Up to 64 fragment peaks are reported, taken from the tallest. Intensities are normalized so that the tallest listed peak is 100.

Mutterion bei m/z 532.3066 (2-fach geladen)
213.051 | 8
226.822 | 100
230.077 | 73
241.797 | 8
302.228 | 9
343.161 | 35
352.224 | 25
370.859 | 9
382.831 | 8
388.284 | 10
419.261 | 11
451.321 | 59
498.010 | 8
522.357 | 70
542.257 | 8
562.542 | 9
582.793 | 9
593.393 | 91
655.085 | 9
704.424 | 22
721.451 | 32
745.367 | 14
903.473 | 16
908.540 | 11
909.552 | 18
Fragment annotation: 451.321 y1 +K[TMTpro]; 522.357 y2 +A; 593.393 y3 +A; 721.451 y4 +Q; 230.077 b2 +ND; 343.161 b3 +I; 542.257 b5 +QA; 704.424 y4-NH3; 213.051 b2-NH3
Top hit: NDIQAAK[TMTpro], confident
PTMs: a TMTpro tag on K7
Formula: C39[13C]7H79N11[15N]2O15
Theoretical neutral mass: 1062.5994 Da
Mass error: -0.7 ppm
Share of listed intensity explained: 59%
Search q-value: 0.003
Observed mass: 1062.599 Da
Order taken from the database: N1-D2

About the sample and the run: Peptides were generated by digestion with trypsin. Recorded on Orbitrap Fusion Lumos.